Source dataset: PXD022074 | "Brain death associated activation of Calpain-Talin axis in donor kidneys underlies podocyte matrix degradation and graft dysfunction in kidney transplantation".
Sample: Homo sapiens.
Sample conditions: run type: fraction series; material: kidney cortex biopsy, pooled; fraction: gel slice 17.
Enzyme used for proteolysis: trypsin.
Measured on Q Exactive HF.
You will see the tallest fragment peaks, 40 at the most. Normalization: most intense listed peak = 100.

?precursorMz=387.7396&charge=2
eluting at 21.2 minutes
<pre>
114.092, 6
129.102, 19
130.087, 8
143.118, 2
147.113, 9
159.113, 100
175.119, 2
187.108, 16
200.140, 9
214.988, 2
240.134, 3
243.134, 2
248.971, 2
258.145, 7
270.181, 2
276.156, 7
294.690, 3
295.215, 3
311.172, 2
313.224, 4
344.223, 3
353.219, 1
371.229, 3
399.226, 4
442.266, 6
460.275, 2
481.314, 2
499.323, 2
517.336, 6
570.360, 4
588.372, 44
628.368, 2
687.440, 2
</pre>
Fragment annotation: 147.113 y1 +K, 276.156 y2 +E, 517.336 y4 +KL, 588.372 y5 +A, 294.690 y5++, 687.440 y6 +V, 344.223 y6++, 187.108 b2 +SV, 258.145 b3 +A, 499.323 b5 +KL, 628.368 b6 +E, 129.102 y1-H2O, 130.087 y1-NH3, 371.229 y3-H2O, 570.360 y5-H2O, 240.134 b3-H2O, 481.314 b5-H2O, 159.113 a2, 200.140 int(AK), 243.134 int(LE), 313.224 int(AKL), 442.266 int(AKLE)
Candidates:
- SVAKLEK, probability 99%
Mass error: -0.1 ppm; Explained intensity: 90%; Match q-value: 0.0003; Neutral mass: 773.465 Da; Stretches of unproven order: K4-L5